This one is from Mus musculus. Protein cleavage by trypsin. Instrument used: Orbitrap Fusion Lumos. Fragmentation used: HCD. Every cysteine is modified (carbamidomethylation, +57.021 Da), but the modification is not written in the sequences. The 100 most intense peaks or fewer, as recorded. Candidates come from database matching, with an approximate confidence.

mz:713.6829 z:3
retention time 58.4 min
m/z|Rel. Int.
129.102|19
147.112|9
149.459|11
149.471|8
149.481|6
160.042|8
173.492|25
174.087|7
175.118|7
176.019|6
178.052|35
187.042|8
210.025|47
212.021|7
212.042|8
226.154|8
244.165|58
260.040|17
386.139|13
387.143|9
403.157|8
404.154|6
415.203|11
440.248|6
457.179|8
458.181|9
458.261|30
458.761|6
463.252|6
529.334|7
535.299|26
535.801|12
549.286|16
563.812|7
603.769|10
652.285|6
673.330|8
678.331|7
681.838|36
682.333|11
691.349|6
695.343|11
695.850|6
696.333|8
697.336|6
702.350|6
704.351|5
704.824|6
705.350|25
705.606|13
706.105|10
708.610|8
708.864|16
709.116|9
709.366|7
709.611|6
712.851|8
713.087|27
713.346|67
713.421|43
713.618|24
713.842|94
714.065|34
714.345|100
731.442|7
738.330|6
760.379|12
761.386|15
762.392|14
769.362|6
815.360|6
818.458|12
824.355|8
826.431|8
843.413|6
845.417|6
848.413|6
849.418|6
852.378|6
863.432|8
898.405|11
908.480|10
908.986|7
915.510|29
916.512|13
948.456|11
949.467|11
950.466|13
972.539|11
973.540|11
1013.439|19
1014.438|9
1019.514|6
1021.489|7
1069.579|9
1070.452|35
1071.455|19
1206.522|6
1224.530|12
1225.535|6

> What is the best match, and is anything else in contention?
NSGRPQEEDGPGPSTSSVIPK (prob. 99%)

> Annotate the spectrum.
y1-H2O 129.10, y1 147.11, a2 174.09, y2-H2O 226.15, y2 244.17, b4 415.20, y9(2+) 458.26, y9(2+) iso1 458.76, y11(2+) 535.30, y11(2+) iso1 535.80, y12(2+) 563.81, b12-H2O(2+) 603.77, b13-H2O(2+) 652.29, b14(2+) 704.82, y7 731.44, b7 769.36, y8 818.46, b8 898.41, y9 915.51, y9 iso1 916.51, b19(2+) 948.46, y10 972.54, y10 iso1 973.54, b9 1013.44, b9 iso1 1014.44, y11 1069.58, b10 1070.45, b10 iso1 1071.46, b12-H2O 1206.52, b12 1224.53, b12 iso1 1225.54